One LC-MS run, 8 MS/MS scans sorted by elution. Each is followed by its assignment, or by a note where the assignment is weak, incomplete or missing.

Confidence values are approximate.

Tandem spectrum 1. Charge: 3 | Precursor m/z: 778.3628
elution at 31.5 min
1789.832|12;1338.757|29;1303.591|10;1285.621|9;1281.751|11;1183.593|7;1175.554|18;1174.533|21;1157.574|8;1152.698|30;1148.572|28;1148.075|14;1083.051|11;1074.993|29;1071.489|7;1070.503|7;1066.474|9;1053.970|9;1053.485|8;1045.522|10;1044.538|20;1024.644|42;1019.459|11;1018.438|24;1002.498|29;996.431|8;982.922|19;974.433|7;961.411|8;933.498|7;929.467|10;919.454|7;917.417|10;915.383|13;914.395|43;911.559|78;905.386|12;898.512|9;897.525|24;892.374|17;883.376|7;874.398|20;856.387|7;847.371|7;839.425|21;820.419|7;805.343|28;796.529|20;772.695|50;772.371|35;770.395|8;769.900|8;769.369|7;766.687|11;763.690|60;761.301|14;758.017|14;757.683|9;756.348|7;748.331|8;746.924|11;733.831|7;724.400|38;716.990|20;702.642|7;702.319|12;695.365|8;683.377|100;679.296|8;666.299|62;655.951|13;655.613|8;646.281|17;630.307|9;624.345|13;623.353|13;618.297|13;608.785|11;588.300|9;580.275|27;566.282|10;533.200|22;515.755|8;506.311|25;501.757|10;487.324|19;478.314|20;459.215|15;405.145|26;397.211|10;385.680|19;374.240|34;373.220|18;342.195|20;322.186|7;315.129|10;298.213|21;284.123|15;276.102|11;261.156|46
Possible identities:
* AILAHPEFIEGDYDTSFLTR, carrying a calcium ion in place of two protons (+37.947 Da) at an undetermined site (0.90)
Peak labels: y5 623.353, y6 724.400, y7 839.425, y8 1002.498, y8 2+ 501.757, y10 1174.533, y11 1303.591, y15 2+ 914.395, y16 2+ 982.922, y17 2+ 1018.438, y17 3+ 679.296, y18 2+ 1074.993, y18 3+ 716.990, b3 298.213, b5 506.311, b7 2+ 385.680, b8 917.417, b8 2+ 459.215, b9 2+ 515.755, b10 2+ 580.275, b11 2+ 608.785, b12 2+ 666.299, b14 2+ 805.343, y15-H2O 2+ 905.386, y18-NH3 2+ 1066.474, a5 478.314, prec-H2O 3+ 772.371, prec-NH3 3+ 772.695, int. LAH 322.186

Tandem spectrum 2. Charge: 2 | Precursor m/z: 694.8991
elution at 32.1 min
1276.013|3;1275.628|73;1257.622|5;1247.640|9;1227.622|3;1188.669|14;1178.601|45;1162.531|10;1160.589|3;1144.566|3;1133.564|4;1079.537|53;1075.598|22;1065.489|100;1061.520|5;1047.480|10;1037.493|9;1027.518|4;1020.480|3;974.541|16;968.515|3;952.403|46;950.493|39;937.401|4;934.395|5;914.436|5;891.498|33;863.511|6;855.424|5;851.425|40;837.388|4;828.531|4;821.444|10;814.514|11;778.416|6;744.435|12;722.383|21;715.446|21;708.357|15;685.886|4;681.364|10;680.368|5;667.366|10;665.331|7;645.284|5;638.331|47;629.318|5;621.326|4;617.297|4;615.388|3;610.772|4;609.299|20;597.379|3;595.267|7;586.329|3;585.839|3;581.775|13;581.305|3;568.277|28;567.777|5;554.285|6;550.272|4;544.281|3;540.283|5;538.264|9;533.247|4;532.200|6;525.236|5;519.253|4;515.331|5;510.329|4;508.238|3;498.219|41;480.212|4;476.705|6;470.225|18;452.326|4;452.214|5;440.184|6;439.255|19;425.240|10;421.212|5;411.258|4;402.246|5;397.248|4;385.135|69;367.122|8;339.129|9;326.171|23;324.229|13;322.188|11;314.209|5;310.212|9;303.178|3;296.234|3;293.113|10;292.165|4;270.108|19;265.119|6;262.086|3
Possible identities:
* TVLTC(+57.02)VSLLVQR (0.90)
Modified residues: carbamidomethylation on C5 | Bond coverage: 8 of 11
Peak labels: y2 303.178, y3 402.246, y4 515.331, y6 715.446, y7 814.514, y8 974.541, y9 1075.598, y10 1188.669, b3 314.209, y10-H2O 2+ 585.839, y10-NH3 2+ 586.329, b4-H2O 397.248, prec-H2O 2+ 685.886

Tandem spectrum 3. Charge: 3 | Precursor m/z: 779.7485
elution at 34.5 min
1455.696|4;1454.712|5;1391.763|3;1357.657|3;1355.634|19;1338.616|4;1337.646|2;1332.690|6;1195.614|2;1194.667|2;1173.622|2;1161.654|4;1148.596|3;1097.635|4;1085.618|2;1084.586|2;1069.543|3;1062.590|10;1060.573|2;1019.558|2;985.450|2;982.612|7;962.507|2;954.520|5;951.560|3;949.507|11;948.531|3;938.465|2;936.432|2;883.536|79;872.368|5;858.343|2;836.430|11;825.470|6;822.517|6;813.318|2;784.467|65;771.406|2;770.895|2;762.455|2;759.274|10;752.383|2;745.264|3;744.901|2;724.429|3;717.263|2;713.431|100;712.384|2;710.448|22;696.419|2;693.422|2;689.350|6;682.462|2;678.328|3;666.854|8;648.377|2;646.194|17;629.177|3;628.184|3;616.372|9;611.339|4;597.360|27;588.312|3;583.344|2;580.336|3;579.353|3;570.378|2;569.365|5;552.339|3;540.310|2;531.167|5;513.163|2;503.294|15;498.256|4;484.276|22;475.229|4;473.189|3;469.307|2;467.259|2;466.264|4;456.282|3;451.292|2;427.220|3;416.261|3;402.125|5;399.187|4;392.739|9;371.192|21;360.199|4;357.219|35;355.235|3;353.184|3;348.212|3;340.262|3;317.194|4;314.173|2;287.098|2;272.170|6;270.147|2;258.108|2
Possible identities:
* IEQLLLDEDGNDVVAPLSVAAR (0.99)
Modified residues: none | Bond coverage: 16 of 21
Peak labels: y3 317.194, y4 416.261, y5 503.294, y6 616.372, y7 713.431, y7 2+ 357.219, y8 784.467, y8 2+ 392.739, y9 883.536, y10 982.612, y11 1097.635, b3 371.192, b4 484.276, b5 597.360, b6 710.448, b7 825.470, b8 954.520, b9 1069.543, b12 1355.634, b13 1454.712, y7-H2O 2+ 348.212, y11-H2O 2+ 540.310, b3-H2O 353.184, b4-H2O 466.264, b5-H2O 579.353, b5-NH3 580.336, b6-NH3 693.422, b12-NH3 1338.616, a4 456.282, a5 569.365, int. EQ 258.108, int. DGN 287.098, int. DVV 314.173, int. LLL 340.262, int. QLL 355.235, int. DGND 402.125, int. LDED 473.189

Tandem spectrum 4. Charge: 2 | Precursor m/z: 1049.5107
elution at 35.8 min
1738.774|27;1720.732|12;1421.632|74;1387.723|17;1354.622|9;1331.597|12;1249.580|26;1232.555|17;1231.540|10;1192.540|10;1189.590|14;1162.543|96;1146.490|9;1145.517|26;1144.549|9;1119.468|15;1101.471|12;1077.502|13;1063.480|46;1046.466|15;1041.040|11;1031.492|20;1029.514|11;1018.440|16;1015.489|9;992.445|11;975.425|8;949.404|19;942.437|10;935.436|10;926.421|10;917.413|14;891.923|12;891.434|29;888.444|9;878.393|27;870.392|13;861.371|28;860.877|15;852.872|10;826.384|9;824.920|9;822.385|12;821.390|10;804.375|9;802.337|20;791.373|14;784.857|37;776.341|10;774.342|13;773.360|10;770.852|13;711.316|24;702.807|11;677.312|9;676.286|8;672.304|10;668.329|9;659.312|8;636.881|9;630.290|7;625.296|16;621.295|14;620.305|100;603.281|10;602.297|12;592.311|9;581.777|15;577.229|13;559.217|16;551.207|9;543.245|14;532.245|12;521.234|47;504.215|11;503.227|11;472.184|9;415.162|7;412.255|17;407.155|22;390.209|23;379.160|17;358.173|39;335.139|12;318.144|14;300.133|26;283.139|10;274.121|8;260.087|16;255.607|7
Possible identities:
* TGAQYVGNSGGAVSGDFSTLIP (0.99)
Modified residues: none | Bond coverage: 11 of 21
Peak labels: b4 358.173, b5 521.234, b6 620.305, b8 791.373, b9 878.393, b10 935.436, b11 992.445, b12 1063.480, b13 1162.543, b14 1249.580, b16 1421.632, b5-H2O 503.227, b5-NH3 504.215, b6-H2O 602.297, b6-NH3 603.281, b7-H2O 659.312, b8-H2O 773.360, b8-NH3 774.342, b9-NH3 861.371, b10-H2O 917.413, b11-NH3 975.425, b12-NH3 1046.466, b13-H2O 1144.549, b13-NH3 1145.517, b14-NH3 1232.555, b19-H2O 1738.774, a6 592.311, int. SGD 260.087, int. SGDF 407.155

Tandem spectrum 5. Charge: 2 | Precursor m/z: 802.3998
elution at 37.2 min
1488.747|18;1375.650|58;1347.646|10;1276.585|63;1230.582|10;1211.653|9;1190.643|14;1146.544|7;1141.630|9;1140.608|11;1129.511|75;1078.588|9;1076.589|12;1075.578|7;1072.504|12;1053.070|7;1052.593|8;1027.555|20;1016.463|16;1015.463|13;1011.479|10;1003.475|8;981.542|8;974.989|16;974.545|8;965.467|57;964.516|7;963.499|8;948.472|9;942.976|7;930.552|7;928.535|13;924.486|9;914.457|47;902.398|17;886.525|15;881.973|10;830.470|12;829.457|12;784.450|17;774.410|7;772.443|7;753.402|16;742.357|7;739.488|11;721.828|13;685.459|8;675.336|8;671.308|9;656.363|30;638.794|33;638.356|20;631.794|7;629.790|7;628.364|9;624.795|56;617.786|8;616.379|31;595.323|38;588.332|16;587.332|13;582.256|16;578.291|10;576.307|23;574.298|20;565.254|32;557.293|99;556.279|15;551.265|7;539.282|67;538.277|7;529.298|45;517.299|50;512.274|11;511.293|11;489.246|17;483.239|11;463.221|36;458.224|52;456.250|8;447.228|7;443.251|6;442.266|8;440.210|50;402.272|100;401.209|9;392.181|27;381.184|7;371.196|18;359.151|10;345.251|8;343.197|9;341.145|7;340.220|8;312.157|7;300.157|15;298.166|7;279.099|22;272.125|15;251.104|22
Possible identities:
* IGFHTDAC(+57.02)LGGFVLP (0.99)
Modified residues: carbamidomethylation on C8 | Bond coverage: 10 of 14
Peak labels: b5 556.279, b6 671.308, b7 742.357, b8 902.398, b9 1015.463, b10 1072.504, b11 1129.511, b11 2+ 565.254, b12 1276.585, b12 2+ 638.794, b13 1375.650, b14 1488.747, b5-H2O 538.277, b12-H2O 2+ 629.790

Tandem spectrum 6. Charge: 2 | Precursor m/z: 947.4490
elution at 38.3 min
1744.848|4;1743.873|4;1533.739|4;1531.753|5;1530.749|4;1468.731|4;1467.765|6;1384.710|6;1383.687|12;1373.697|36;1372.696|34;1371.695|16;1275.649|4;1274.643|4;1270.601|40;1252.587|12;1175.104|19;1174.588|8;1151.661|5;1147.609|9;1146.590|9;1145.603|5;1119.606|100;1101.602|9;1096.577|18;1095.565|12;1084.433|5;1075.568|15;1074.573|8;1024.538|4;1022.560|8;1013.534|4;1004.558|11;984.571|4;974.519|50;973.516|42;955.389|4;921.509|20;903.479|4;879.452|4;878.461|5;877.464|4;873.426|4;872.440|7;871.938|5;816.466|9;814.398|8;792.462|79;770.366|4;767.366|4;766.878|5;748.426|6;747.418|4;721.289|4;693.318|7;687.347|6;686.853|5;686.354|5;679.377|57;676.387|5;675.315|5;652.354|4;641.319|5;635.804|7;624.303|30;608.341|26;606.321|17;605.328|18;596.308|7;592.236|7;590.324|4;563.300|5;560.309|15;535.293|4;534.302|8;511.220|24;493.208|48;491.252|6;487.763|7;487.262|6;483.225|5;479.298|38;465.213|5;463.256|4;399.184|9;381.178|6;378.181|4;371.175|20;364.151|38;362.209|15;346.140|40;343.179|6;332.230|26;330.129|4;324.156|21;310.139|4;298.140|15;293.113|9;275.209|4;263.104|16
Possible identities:
* DFTFIC(+47.98)PTEIAEFGKK (0.90)
Modified residues: trioxidation on C6 | Bond coverage: 13 of 15
Peak labels: y2 275.209, y3 332.230, y4 479.298, y5 608.341, y6 679.377, y7 792.462, y8 921.509, y9 1022.560, y10 1119.606, y10 2+ 560.309, y11 1270.601, y11 2+ 635.804, y12 1383.687, y13 1530.749, b2 263.104, b3 364.151, b4 511.220, b5 624.303, y10-H2O 1101.602, y11-H2O 1252.587, b3-H2O 346.140, b4-H2O 493.208, b8-H2O 955.389, b9-H2O 1084.433, a4 483.225, a5 596.308, int. TFI 362.209, int. PTEIAE 641.319, y13 M+1 1531.753

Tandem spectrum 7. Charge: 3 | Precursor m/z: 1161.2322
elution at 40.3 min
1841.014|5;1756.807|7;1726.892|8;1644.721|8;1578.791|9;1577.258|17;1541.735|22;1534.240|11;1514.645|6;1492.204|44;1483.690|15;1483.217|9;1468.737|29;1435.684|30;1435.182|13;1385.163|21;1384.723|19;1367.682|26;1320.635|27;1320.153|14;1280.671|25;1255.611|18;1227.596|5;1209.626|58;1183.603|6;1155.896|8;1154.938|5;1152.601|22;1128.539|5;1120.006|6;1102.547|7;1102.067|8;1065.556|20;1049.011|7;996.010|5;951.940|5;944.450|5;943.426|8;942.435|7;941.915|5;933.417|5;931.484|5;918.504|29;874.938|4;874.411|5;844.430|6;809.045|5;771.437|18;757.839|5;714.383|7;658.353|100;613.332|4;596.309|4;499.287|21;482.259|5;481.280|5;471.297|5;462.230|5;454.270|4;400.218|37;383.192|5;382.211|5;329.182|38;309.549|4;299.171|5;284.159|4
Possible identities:
* TNLAVNTEEGSYNVELGSLTSAGSFFIPVTADR with a sodium ion in place of a proton (+21.982 Da) (unlocalised) (0.90)
Peak labels: y4 462.230, y6 658.353, y7 771.437, y8 918.504, y10 1152.601, y11 1209.626, y12 1280.671, y13 1367.682, y14 1468.737, y21 2+ 1102.067, y22 2+ 1183.603, y24 2+ 1255.611, y25 2+ 1320.153, y27 2+ 1435.182, y28 2+ 1492.204, y29 2+ 1541.735, y30 2+ 1577.258, b3 329.182, b4 400.218, b5 499.287, b6 613.332, b7 714.383, b16 1756.807, y28-H2O 2+ 1483.217, y28-NH3 2+ 1483.690, b4-H2O 382.211, b4-NH3 383.192, b5-H2O 481.280, b5-NH3 482.259, b6-NH3 596.309, int. NLA 299.171, y27 2+ M+1 1435.684

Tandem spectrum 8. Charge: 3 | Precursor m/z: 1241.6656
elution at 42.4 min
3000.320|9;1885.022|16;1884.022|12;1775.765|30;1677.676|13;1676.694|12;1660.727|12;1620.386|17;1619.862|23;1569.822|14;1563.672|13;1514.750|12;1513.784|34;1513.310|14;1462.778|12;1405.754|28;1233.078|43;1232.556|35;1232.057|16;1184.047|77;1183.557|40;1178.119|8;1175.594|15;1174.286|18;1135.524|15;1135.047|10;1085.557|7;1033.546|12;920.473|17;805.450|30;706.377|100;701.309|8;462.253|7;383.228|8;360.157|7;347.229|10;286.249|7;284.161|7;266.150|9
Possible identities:
* VTPSVVLTNPLMDALASQPPKDVEALTQVPYLGEK selected as M+2 (0.55)
Peak labels: y6 706.377, y7 805.450, y17 1884.022, y20 2+ 1085.557, y26 2+ 1405.754, y27 2+ 1462.778, y28 2+ 1513.310, y29 2+ 1569.822, int. PSV-H2O 266.150, int. PSV 284.161, int. PSVV 383.228, y17 M+1 1885.022

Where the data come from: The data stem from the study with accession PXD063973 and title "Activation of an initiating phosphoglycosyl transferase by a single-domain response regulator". The analysed material came from Myxococcus xanthus DK 1622. Conditions of this sample: strain: DK1622 background; material: cells. The protein sample was treated with trypsin for digestion. The instrument in this experiment was Orbitrap Exploris 480; ions were fragmented by HCD.